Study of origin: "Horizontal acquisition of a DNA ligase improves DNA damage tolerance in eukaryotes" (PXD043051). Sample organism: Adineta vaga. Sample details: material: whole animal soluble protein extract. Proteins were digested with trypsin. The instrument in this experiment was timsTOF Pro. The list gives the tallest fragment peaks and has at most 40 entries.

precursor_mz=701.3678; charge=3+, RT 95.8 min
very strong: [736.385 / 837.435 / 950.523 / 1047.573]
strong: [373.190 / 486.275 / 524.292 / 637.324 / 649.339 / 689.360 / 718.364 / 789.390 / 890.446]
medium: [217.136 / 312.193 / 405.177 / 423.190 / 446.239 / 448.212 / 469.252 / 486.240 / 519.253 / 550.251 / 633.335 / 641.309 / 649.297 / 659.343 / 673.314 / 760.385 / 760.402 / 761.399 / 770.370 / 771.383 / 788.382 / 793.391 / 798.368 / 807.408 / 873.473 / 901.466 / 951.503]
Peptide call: QIMLYSATFPLTVDDFIK
P(correct): 0.99
Mods: none | Formula: C99H152N20O28S | Precursor mass error: +0.5 ppm | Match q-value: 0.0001 | Stretches of unproven order: Q1-M3, S6-A7, T8-F9, D14-K18
Fragment ions: 312.193 = int(PLT); 373.190 = b3; 423.190 = int(YSAT); 469.252 = b4-NH3; 486.275 = b4; 524.292 = y9²⁺; 637.324 = y5; 649.339 = b5; 718.364 = b6-H2O; 736.385 = y6; 789.390 = b7-H2O; 807.408 = b7; 837.435 = y7; 890.446 = b8-H2O; 950.523 = y8; 1047.573 = y9